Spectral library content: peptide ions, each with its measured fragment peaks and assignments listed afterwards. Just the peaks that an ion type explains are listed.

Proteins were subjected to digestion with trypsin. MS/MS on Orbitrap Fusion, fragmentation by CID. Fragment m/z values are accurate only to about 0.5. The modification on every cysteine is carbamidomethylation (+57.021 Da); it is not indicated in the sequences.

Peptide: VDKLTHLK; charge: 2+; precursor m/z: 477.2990
Mz:215.04; i:34; annotation:b_2
Mz:242.27; i:29; annotation:y_2-H2O
Mz:260.28; i:31; annotation:y_2
Mz:370.36; i:549; annotation:y_6++
Mz:397.24; i:91; annotation:y_3
Mz:428.06; i:222; annotation:y_7++
Mz:438.33; i:85; annotation:b_4-H2O
Mz:456.38; i:95; annotation:b_4
Mz:468.47; i:999; annotation:parent-H2O++
Mz:498.35; i:240; annotation:y_4
Mz:593.35; i:46; annotation:y_5-H2O
Mz:611.43; i:284; annotation:y_5
Mz:612.45; i:90; annotation:y_5 13C
Mz:666.41; i:31; annotation:a_6
Mz:694.38; i:122; annotation:b_6
Mz:695.27; i:44; annotation:b_6 13C
Mz:739.48; i:95; annotation:y_6
Mz:807.47; i:163; annotation:b_7
Mz:808.48; i:44; annotation:b_7 13C
Confidence: 99%